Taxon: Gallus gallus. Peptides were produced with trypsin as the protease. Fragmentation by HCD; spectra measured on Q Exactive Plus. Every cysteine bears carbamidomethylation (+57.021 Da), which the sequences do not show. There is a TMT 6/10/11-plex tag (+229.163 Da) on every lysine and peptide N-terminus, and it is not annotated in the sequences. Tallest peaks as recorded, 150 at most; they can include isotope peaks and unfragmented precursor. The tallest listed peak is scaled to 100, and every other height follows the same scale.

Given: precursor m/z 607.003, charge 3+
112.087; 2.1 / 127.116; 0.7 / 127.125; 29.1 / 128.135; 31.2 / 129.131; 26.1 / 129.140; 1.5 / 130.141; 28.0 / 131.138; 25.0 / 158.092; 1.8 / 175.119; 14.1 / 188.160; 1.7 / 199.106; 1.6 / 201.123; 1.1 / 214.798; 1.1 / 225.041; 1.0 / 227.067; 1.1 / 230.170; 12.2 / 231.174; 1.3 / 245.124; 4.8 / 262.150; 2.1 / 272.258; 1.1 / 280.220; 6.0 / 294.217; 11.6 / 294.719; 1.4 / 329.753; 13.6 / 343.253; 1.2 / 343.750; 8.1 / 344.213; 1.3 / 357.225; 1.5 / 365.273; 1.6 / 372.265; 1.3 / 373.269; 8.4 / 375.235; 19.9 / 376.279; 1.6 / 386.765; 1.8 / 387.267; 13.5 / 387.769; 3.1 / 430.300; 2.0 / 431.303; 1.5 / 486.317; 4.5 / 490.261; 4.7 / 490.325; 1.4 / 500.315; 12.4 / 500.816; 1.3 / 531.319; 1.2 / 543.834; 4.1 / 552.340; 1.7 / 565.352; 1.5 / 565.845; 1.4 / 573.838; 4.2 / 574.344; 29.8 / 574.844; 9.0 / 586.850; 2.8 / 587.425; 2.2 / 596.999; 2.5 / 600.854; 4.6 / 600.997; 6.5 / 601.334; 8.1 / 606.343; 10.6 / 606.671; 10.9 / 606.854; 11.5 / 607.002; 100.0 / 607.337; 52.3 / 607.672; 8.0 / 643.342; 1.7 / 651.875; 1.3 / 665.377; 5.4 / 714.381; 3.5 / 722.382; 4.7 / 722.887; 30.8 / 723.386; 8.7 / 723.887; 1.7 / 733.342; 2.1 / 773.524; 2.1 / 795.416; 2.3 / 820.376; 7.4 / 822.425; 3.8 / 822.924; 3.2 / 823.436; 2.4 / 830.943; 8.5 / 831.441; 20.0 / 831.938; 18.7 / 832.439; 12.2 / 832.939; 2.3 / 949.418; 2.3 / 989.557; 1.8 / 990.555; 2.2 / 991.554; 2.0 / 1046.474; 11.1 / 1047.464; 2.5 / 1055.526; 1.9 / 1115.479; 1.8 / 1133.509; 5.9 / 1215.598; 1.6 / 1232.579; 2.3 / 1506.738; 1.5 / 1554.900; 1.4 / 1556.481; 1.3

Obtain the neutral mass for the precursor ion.
Result 1817.987 Da; calc: (m/z − 1.00728) × 3.

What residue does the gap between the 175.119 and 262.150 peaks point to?
A difference of 87.031 is observed; it matches serine (S), residue mass 87.032.

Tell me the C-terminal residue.
Arginine (R).

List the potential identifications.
{"KVSPESNEDISR": "high"}

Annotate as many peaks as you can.
112.087 [immonium R-NH3], 127.125 [tag reporter], 128.135 [tag reporter], 129.131 [tag reporter], 129.140 [tag reporter], 130.141 [tag reporter], 131.138 [tag reporter], 158.092 [y1-NH3], 175.119 [y1], 201.123 [IS internal], 230.170 [whole tag], 231.174 [whole tag iso1], 245.124 [y2-NH3], 262.150 [y2], 294.217 [b1²⁺], 294.719 [b1²⁺ iso1], 343.750 [b2²⁺], 357.225 [y3-H2O], 375.235 [y3], 387.267 [b3²⁺], 387.769 [b3²⁺ iso1], 490.261 [y4], 500.315 [b5²⁺], 500.816 [b5²⁺ iso1], 543.834 [b6²⁺], 587.425 [b1], 600.854 [b7²⁺], 600.997 [p-H2O³⁺], 601.334 [p-NH3³⁺], 607.002 [p³⁺], 607.337 [p³⁺ iso1], 607.672 [p³⁺ iso2], 665.377 [b8²⁺], 714.381 [b9-NH3²⁺], 722.887 [b9²⁺], 723.386 [b9²⁺ iso1], 723.887 [b9²⁺ iso2], 733.342 [y6], 773.524 [b3], 820.376 [y7], 949.418 [y8], 1046.474 [y9], 1115.479 [y10-H2O], 1133.509 [y10], 1232.579 [y11]